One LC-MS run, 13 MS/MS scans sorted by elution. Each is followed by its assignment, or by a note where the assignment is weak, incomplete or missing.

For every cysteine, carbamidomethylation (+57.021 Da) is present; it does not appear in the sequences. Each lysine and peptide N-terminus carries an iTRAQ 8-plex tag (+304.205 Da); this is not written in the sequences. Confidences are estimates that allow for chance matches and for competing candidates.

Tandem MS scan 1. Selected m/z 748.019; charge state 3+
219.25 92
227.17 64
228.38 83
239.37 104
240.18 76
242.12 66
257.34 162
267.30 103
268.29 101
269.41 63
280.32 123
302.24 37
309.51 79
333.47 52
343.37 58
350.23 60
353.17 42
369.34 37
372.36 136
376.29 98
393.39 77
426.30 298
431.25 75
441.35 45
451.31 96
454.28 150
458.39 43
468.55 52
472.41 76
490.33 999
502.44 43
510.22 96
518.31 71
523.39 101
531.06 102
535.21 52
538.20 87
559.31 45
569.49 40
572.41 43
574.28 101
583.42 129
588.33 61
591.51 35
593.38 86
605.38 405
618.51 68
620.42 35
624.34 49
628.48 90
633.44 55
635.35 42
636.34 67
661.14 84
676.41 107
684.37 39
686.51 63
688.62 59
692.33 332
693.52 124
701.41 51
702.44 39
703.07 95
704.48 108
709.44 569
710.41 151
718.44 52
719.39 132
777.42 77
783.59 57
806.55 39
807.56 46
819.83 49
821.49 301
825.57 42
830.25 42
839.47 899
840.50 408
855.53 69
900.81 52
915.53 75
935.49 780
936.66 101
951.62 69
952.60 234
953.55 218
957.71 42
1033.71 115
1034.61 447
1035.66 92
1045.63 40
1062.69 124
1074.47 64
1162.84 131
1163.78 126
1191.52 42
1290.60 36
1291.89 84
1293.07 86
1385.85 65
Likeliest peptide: AM(+15.99)ADPEVQQIM(+31.99)SDPAMR
Assignment confidence: probable, 85%
Calculated monoisotopic mass: 2241.0382 Da; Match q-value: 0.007
Peak labels: 676.41 -> y6, 839.47 -> y7, 952.60 -> y8, 376.29 -> b1, 523.39 -> b2, 709.44 -> b4, 806.55 -> b5, 935.49 -> b6, 1385.85 -> b10-H2O, 1034.61 -> b7 or b16++, 710.41 -> b4 isotope, 840.50 -> y7 isotope, 936.66 -> b6 isotope

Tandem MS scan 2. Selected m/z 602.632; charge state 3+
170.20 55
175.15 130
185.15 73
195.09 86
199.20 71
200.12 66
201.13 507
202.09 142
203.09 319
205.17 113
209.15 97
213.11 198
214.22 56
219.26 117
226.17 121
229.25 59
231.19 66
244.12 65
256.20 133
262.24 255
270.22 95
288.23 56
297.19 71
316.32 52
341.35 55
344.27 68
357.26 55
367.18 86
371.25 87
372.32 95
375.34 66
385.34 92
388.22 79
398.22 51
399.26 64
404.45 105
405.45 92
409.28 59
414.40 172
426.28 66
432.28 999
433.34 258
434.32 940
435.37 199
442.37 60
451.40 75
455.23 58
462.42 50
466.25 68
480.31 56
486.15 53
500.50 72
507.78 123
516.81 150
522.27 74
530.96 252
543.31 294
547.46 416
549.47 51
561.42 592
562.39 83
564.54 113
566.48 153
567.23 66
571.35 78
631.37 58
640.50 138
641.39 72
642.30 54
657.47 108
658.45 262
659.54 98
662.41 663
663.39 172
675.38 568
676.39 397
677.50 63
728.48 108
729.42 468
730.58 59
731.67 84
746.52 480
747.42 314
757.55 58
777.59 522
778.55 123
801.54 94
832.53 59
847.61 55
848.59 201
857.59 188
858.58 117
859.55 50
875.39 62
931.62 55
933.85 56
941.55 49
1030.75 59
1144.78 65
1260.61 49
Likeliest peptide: ELDDAT(-18.01)EANEGLSR
Assignment confidence: probable, 85%
Calculated monoisotopic mass: 1804.8746 Da; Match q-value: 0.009
Peak labels: 175.15 -> y1, 262.24 -> y2, 375.34 -> y3, 432.28 -> y4, 561.42 -> y5, 675.38 -> y6, 746.52 -> y7, 434.32 -> b1, 547.46 -> b2, 662.41 -> b3, 777.59 -> b4, 848.59 -> b5, 931.62 -> b6, 530.96 -> b7++, 566.48 -> b8++, 414.40 -> y4-H2O, 543.31 -> y5-H2O, 657.47 -> y6-H2O, 658.45 -> y6-NH3, 728.48 -> y7-H2O, 941.55 -> y9-NH3, 433.34 -> y4 isotope, 435.37 -> b1 isotope, 562.39 -> y5 isotope, 659.54 -> y6-NH3 isotope, 663.39 -> b3 isotope, 778.55 -> b4 isotope

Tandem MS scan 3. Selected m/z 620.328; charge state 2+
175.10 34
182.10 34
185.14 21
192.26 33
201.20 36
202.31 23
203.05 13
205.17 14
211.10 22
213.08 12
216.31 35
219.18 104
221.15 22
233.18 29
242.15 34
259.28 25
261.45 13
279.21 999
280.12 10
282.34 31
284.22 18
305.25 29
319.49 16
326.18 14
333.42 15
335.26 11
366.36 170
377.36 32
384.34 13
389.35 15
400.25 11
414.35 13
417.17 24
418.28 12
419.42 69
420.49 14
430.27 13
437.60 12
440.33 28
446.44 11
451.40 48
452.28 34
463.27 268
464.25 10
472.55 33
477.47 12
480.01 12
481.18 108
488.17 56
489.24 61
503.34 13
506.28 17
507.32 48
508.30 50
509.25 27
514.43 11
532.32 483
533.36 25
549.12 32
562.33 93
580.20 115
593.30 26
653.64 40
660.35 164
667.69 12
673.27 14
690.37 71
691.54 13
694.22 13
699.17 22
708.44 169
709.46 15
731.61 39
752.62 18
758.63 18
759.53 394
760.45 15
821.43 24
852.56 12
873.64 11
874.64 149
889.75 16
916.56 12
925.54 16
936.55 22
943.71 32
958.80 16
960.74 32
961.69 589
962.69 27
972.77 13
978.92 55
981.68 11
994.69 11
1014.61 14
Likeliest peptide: NIQVDSPY
Assignment confidence: secure, 99%
Calculated monoisotopic mass: 1238.6450 Da; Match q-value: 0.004; Peptide ends: one end was not made by the enzyme
Peak labels: 182.10 -> y1, 279.21 -> y2, 366.36 -> y3, 481.18 -> y4, 580.20 -> y5, 708.44 -> y6, 821.43 -> y7, 419.42 -> b1, 532.32 -> b2, 660.35 -> b3, 759.53 -> b4, 874.64 -> b5, 961.69 -> b6, 463.27 -> y4-H2O, 562.33 -> y5-H2O, 690.37 -> y6-H2O, 943.71 -> b6-H2O, 420.49 -> b1 isotope, 464.25 -> y4-H2O isotope, 533.36 -> b2 isotope, 691.54 -> y6-H2O isotope, 709.46 -> y6 isotope, 760.45 -> b4 isotope, 962.69 -> b6 isotope

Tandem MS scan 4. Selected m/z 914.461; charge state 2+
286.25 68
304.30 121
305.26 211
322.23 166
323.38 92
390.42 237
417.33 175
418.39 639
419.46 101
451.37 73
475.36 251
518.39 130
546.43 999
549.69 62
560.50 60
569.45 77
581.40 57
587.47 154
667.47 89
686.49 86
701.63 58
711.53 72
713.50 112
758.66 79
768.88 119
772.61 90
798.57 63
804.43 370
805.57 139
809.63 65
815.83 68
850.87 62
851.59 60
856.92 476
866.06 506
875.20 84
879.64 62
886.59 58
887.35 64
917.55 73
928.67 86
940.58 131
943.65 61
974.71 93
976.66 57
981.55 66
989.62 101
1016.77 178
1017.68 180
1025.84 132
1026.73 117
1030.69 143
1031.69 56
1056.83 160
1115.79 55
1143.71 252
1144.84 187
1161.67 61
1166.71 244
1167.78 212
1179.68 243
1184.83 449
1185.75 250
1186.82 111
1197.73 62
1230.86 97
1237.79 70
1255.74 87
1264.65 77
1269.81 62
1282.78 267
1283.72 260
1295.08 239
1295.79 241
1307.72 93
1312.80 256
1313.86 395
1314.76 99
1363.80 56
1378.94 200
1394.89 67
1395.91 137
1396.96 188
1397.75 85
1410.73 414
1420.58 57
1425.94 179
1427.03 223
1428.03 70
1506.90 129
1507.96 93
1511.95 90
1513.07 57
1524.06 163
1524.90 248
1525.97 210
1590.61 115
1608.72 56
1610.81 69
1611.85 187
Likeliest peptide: LGAPENSGIST(+79.97)LER
Assignment confidence: uncertain, 60%
Alternatives: LGAPENSGIS(+79.97)TLER, outside chance, 35%
Too few site-determining ions to place the modification firmly.
Peak labels for the leading candidate: 304.30 -> y2, 417.33 -> y3, 798.57 -> y6, 1282.78 -> y11, 1410.73 -> y13, 418.39 -> b1, 475.36 -> b2, 546.43 -> b3, 772.61 -> b5, 886.59 -> b6, 1030.69 -> b8, 1143.71 -> b9, 1230.86 -> b10, 1524.90 -> b12, 286.25 -> y2-H2O, 581.40 -> y4-NH3, 587.47 -> y5-H3PO4, 1184.83 -> y11-H3PO4, 1264.65 -> y11-H2O, 1255.74 -> y12-H3PO4, 1312.80 -> y13-H3PO4, 1313.86 -> b11-H3PO4, 1506.90 -> b12-H2O, 390.42 -> a1, 518.39 -> a3, 1115.79 -> a9, 419.46 -> b1 isotope, 1031.69 -> b8 isotope, 1144.84 -> b9 isotope, 1283.72 -> y11 isotope, 1314.76 -> b11-H3PO4 isotope, 1507.96 -> b12-H2O isotope, 1525.97 -> b12 isotope

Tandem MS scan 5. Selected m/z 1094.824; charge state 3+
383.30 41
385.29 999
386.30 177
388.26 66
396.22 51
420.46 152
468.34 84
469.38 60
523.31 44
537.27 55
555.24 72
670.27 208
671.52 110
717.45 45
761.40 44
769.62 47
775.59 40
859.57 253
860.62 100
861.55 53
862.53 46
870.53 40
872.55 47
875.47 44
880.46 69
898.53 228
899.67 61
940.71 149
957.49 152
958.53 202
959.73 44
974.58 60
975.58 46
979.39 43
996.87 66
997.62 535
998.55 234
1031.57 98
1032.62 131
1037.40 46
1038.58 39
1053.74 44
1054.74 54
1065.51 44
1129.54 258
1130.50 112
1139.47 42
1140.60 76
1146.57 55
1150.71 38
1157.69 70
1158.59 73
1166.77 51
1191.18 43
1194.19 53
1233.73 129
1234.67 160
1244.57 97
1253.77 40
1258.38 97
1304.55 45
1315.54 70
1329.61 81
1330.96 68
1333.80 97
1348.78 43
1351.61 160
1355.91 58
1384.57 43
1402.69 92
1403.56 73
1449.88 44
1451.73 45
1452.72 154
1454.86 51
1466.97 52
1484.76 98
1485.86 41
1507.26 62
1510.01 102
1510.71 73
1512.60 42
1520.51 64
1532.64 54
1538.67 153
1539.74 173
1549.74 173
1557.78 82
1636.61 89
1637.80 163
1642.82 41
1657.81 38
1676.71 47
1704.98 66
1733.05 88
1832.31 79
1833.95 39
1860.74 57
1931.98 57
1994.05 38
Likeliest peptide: YSDVEVPASVTGHSFASDGDSGTCS(+79.97)PLR
Assignment confidence: favoured, 70%
Alternatives: YSDVEVPASVTGHSFASDGDSGT(+79.97)CSPLR, outside chance, 20%; YSDVEVPASVTGHSFASDGDS(+79.97)GTCSPLR, outside chance, 5%
Too few site-determining ions to place the modification firmly.
Peak labels for the leading candidate: 385.29 -> y3, 957.49 -> y8, 1129.54 -> y10, 1244.57 -> y11, 1402.69 -> y13, 1549.74 -> y14, 775.59 -> y14++, 1636.61 -> y15, 1931.98 -> y18, 468.34 -> b1, 555.24 -> b2, 670.27 -> b3, 769.62 -> b4, 898.53 -> b5, 997.62 -> b6, 1351.61 -> b10, 1452.72 -> b11, 1510.01 -> b12, 859.57 -> y8-H3PO4, 974.58 -> y9-H3PO4, 1031.57 -> y10-H3PO4, 1146.57 -> y11-H3PO4, 1233.73 -> y12-H3PO4, 1304.55 -> y13-H3PO4, 1384.57 -> y13-H2O, 1451.73 -> y14-H3PO4, 1538.67 -> y15-H3PO4, 1833.95 -> y18-H3PO4, 880.46 -> b5-H2O, 1234.67 -> b9-H2O, 1333.80 -> b10-H2O, 386.30 -> y3 isotope, 860.62 -> y8-H3PO4 isotope, 899.67 -> b5 isotope, 975.58 -> y9-H3PO4 isotope, 998.55 -> b6 isotope, 1130.50 -> y10 isotope, 1403.56 -> y13 isotope, 1539.74 -> y15-H3PO4 isotope

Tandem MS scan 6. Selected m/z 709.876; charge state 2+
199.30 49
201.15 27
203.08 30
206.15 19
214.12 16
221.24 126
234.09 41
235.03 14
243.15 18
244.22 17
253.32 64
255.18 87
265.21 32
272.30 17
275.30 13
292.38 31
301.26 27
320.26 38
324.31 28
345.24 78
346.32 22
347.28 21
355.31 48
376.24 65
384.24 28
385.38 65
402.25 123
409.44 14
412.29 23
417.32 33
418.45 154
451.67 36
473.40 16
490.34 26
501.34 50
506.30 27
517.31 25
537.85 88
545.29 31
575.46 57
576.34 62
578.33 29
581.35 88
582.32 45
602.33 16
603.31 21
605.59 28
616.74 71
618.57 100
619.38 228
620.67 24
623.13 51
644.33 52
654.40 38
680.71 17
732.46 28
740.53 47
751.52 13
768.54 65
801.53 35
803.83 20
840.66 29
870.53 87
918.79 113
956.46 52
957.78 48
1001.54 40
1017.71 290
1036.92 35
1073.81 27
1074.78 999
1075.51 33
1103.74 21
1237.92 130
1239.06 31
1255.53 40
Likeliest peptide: LTVNADVGYY
Assignment confidence: secure, 99%
Calculated monoisotopic mass: 1417.7396 Da; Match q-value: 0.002; Peptide ends: one end was not made by the enzyme
Peak labels: 345.24 -> y2, 402.25 -> y3, 501.34 -> y4, 801.53 -> y7, 1001.54 -> y9, 418.45 -> b1, 618.57 -> b3, 732.46 -> b4, 918.79 -> b6, 1017.71 -> b7, 1074.78 -> b8, 1237.92 -> b9, 384.24 -> y3-H2O, 1239.06 -> b9 isotope

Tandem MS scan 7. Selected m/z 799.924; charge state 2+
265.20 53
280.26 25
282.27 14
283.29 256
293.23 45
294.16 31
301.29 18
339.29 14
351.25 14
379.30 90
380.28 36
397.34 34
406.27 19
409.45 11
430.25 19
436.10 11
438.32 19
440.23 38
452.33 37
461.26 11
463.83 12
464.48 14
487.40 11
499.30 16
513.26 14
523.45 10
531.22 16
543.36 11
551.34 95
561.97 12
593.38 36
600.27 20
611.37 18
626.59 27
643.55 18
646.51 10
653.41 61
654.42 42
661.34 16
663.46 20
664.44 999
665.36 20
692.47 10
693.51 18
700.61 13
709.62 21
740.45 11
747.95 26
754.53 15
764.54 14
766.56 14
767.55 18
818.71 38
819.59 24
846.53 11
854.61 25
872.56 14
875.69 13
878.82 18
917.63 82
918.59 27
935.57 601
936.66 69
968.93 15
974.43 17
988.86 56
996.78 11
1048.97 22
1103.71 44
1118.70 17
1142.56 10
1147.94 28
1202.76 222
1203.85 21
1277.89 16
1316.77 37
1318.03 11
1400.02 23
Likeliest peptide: M(+15.99)VIPGGIDVNTY
Assignment confidence: secure, 99%
Calculated monoisotopic mass: 1597.8328 Da; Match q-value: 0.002; Peptide ends: one end was not made by the enzyme
Peak labels: 283.29 -> y2, 397.34 -> y3, 935.57 -> y9, 452.33 -> b1, 551.34 -> b2, 664.44 -> b3, 818.71 -> b5, 988.86 -> b7, 1103.71 -> b8, 1202.76 -> b9, 1316.77 -> b10, 265.20 -> y2-H2O, 379.30 -> y3-H2O, 593.38 -> y5-H2O, 917.63 -> y9-H2O, 1400.02 -> b11-H2O, 665.36 -> b3 isotope, 819.59 -> b5 isotope, 936.66 -> y9 isotope, 1203.85 -> b9 isotope

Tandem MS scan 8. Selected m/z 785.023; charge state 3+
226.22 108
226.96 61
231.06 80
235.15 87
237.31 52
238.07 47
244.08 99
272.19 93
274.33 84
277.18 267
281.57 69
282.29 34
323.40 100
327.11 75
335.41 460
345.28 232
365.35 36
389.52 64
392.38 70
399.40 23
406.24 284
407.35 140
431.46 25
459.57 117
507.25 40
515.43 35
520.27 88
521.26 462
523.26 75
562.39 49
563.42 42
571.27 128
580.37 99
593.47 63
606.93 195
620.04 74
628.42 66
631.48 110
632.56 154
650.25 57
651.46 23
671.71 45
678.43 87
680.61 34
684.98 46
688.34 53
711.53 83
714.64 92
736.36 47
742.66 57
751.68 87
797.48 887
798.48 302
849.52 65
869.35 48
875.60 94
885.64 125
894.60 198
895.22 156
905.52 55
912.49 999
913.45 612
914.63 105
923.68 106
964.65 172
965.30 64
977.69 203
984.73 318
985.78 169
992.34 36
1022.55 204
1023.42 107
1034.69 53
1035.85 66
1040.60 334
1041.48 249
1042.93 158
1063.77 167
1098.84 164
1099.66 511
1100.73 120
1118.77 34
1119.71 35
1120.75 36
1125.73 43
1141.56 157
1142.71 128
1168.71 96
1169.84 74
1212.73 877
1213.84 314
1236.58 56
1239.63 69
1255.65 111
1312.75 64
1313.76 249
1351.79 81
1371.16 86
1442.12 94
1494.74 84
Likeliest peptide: SSTSW(+31.99)VDITQDFEDACR
Assignment confidence: probable, 85%
Calculated monoisotopic mass: 2352.0483 Da; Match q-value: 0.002
Peak labels: 335.41 -> y2, 406.24 -> y3, 521.26 -> y4, 650.25 -> y5, 797.48 -> y6, 399.40 -> y6++, 912.49 -> y7, 1040.60 -> y8, 1141.56 -> y9, 571.27 -> y9++, 392.38 -> b1, 580.37 -> b3, 885.64 -> b5, 984.73 -> b6, 1099.66 -> b7, 1212.73 -> b8, 606.93 -> b8++, 1313.76 -> b9, 1022.55 -> y8-H2O, 798.48 -> y6 isotope, 913.45 -> y7 isotope, 985.78 -> b6 isotope, 1023.42 -> y8-H2O isotope, 1041.48 -> y8 isotope, 1100.73 -> b7 isotope, 1142.71 -> y9 isotope, 1213.84 -> b8 isotope

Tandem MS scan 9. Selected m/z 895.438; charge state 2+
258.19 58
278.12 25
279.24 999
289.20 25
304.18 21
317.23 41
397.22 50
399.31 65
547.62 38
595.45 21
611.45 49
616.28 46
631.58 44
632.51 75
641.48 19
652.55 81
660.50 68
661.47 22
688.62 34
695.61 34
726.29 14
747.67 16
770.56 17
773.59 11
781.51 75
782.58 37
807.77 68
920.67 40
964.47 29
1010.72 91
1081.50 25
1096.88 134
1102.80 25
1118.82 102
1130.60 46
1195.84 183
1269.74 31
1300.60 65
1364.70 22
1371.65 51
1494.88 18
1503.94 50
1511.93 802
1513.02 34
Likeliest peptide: NAGISFDSVCGVPY
Assignment confidence: secure, 99%
Calculated monoisotopic mass: 1788.8659 Da; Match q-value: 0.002; Peptide ends: one end was not made by the enzyme
Peak labels: 279.24 -> y2, 595.45 -> y5, 781.51 -> y7, 1130.60 -> y10, 1300.60 -> y12, 1371.65 -> y13, 547.62 -> b3, 660.50 -> b4, 747.67 -> b5, 1096.88 -> b8, 1195.84 -> b9, 1511.93 -> b12, 1494.88 -> b12-NH3, 632.51 -> a4, 661.47 -> b4 isotope, 782.58 -> y7 isotope, 1513.02 -> b12 isotope

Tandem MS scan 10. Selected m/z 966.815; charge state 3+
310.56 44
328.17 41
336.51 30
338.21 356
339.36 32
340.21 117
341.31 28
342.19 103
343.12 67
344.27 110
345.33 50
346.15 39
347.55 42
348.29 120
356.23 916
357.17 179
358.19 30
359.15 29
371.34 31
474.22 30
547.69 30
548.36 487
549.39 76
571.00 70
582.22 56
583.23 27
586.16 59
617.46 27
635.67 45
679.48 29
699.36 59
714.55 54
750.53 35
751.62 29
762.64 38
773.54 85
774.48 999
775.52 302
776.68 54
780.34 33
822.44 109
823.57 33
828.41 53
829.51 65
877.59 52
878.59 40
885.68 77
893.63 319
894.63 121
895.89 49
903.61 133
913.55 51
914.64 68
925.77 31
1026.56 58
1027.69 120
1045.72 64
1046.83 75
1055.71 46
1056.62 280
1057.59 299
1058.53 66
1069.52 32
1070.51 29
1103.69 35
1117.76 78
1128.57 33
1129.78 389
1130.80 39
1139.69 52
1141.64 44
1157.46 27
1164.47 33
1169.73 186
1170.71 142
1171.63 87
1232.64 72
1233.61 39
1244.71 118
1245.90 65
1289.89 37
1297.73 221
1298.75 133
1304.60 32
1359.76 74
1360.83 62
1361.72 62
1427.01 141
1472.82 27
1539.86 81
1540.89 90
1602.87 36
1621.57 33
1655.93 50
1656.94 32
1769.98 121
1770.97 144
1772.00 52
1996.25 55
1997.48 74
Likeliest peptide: AW(+31.99)DIAYLQEIDDPEEPEPK
Assignment confidence: probable, 85%
Calculated monoisotopic mass: 2897.4432 Da; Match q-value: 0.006
Peak labels: 548.36 -> y2, 774.48 -> y4, 903.61 -> y5, 1129.78 -> y7, 1244.71 -> y8, 1359.76 -> y9, 1472.82 -> y10, 822.44 -> b4, 893.63 -> b5, 1056.62 -> b6, 1169.73 -> b7, 1297.73 -> b8, 1427.01 -> b9, 1539.86 -> b10, 1769.98 -> b12, 348.29 -> a1, 549.39 -> y2 isotope, 775.52 -> y4 isotope, 823.57 -> b4 isotope, 894.63 -> b5 isotope, 1130.80 -> y7 isotope, 1170.71 -> b7 isotope, 1245.90 -> y8 isotope, 1298.75 -> b8 isotope, 1360.83 -> y9 isotope, 1540.89 -> b10 isotope, 1770.97 -> b12 isotope

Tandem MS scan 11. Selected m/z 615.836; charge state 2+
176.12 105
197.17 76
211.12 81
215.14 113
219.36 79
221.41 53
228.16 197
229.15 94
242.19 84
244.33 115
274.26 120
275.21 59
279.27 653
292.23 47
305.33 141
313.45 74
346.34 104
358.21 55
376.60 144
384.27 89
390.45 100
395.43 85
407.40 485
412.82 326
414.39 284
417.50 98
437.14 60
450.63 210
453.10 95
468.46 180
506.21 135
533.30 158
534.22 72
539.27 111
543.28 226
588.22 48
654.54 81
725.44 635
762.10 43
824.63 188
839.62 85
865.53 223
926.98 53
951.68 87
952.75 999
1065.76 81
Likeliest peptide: AYDAVQLF
Assignment confidence: secure, 99%
Calculated monoisotopic mass: 1229.6599 Da; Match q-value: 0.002; Peptide ends: one end was not made by the enzyme
Peak labels: 279.27 -> y2, 407.40 -> y3, 506.21 -> y4, 376.60 -> b1, 539.27 -> b2, 654.54 -> b3, 725.44 -> b4, 824.63 -> b5, 952.75 -> b6, 1065.76 -> b7

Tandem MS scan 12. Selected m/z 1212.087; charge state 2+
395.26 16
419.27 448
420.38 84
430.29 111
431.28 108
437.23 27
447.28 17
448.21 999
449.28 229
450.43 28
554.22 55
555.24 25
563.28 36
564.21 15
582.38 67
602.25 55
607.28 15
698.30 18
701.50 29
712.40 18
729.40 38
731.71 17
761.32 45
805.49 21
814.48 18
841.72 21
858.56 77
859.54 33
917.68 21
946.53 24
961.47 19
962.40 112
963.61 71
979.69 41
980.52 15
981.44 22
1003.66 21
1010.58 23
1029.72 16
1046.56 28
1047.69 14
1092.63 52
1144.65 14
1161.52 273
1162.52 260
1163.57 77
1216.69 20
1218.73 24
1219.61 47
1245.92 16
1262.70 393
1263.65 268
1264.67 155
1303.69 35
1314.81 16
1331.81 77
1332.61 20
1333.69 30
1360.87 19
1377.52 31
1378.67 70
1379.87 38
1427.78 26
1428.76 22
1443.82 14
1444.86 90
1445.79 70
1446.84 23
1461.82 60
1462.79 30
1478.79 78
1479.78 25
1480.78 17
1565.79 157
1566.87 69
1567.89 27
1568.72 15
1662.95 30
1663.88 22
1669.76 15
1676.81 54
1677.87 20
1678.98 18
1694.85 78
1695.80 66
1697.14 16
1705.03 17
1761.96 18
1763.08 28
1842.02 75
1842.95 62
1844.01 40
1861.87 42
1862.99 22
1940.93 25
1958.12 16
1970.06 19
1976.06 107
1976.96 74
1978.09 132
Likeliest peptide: NYFESTDGLIW(+31.99)VVDSADR
Assignment confidence: probable, 90%
Calculated monoisotopic mass: 2422.1595 Da; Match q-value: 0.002
Peak labels: 448.21 -> y4, 563.28 -> y5, 761.32 -> y7, 979.69 -> y8, 1092.63 -> y9, 1262.70 -> y11, 1478.79 -> y13, 1565.79 -> y14, 1694.85 -> y15, 1842.02 -> y16, 419.27 -> b1, 582.38 -> b2, 729.40 -> b3, 858.56 -> b4, 1046.56 -> b6, 1161.52 -> b7, 1218.73 -> b8, 1331.81 -> b9, 1444.86 -> b10, 1662.95 -> b11, 1761.96 -> b12, 1976.06 -> b14, 430.29 -> y4-H2O, 962.40 -> y8-NH3, 1461.82 -> y13-NH3, 1676.81 -> y15-H2O, 1427.78 -> b10-NH3, 701.50 -> a3, 1303.69 -> a9, 420.38 -> b1 isotope, 449.28 -> y4 isotope, 564.21 -> y5 isotope, 859.54 -> b4 isotope, 980.52 -> y8 isotope, 1047.69 -> b6 isotope, 1263.65 -> y11 isotope, 1428.76 -> b10-NH3 isotope, 1445.79 -> b10 isotope, 1462.79 -> y13-NH3 isotope, 1479.78 -> y13 isotope, 1566.87 -> y14 isotope, 1663.88 -> b11 isotope, 1695.80 -> y15 isotope, 1976.96 -> b14 isotope

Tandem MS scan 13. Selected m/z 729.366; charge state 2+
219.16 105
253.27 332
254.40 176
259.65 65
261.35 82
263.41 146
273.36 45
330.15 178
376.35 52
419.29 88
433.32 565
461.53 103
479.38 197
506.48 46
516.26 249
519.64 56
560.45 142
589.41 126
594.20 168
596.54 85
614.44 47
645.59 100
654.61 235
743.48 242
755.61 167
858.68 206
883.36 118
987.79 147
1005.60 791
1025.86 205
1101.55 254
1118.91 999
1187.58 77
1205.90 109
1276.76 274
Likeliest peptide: QYFDFLSAY
Assignment confidence: secure, 99%
Calculated monoisotopic mass: 1456.7181 Da; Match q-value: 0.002; Peptide ends: one end was not made by the enzyme
Peak labels: 253.27 -> y2, 433.32 -> b1, 596.54 -> b2, 743.48 -> b3, 858.68 -> b4, 1005.60 -> b5, 1118.91 -> b6, 1205.90 -> b7, 1276.76 -> b8, 987.79 -> b5-H2O, 1101.55 -> b6-NH3, 1187.58 -> b7-H2O

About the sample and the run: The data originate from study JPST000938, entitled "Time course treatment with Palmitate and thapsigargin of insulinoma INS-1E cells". Species: Rattus rattus. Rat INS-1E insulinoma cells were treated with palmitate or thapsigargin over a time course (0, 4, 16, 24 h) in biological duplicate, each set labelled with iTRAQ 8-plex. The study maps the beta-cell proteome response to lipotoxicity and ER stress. Sample details: material: INS-1E insulinoma cells; strain: INS-1E. Cleavage enzyme: trypsin. Instrument used: LTQ Orbitrap Velos. Fragmentation used: CID. Fragments were measured at unit resolution, so match them within 0.5 m/z.